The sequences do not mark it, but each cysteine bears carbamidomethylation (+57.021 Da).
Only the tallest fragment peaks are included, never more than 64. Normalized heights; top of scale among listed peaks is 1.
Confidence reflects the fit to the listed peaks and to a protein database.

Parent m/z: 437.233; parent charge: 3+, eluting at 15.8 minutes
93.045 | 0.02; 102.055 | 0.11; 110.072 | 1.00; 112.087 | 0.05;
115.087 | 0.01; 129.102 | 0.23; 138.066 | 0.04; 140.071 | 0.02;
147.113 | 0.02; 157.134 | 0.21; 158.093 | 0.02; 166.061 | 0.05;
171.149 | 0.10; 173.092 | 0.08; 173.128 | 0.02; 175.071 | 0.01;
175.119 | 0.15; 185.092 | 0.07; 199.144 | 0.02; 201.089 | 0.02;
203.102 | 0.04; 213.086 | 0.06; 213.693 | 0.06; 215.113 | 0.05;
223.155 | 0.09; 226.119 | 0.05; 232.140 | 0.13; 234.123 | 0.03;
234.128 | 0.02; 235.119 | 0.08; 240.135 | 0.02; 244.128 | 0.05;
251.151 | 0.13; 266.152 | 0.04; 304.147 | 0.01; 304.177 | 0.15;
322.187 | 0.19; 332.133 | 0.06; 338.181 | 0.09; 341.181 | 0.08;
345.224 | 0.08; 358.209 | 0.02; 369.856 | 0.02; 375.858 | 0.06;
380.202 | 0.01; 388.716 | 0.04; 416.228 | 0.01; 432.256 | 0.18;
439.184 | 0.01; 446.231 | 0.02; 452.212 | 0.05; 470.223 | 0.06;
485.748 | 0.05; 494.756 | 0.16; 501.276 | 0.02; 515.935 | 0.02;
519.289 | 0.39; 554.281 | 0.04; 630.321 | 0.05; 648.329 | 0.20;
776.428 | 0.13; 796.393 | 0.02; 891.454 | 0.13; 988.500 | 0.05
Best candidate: ALHPDKESSIGR
Probability correct: 99%
Elemental formula: C55H92N18O19
Calculated mass: 1308.6786 Da
Explained intensity: 78%
Bond coverage: 10 of 11
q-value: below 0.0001
Observed mass: 1308.677 Da
Residues the ladder does not order: A1-L2
Matched peaks: 102.055 imm E, 110.072 imm H, 112.087 imm R-NH3, 157.134 a2, 158.093 y1-NH3, 175.071 int(SS), 175.119 y1, 185.092 int(PD-CO), 213.086 int(PD), 215.113 y2-NH3, 223.155 int(LH-CO), 232.140 y2, 235.119 int(HP), 244.128 int(DK), 251.151 int(LH), 304.177 b3-H2O, 322.187 b3, 341.181 int(PDK), 345.224 y3, 375.858 y10^3, 380.202 y7-NH3^2, 388.716 y7^2, 432.256 y4, 446.231 y8^2, 470.223 int(PDKE), 485.748 y9-H2O^2, 494.756 y9^2, 501.276 y5-H2O, 519.289 y5, 554.281 y10-H2O^2, 630.321 y6-H2O, 648.329 y6, 776.428 y7, 891.454 y8, 988.500 y9

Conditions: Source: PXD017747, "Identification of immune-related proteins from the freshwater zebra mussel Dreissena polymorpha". Organism: Dreissena polymorpha. The digesting enzyme was trypsin. The peptides were measured on Q Exactive HF.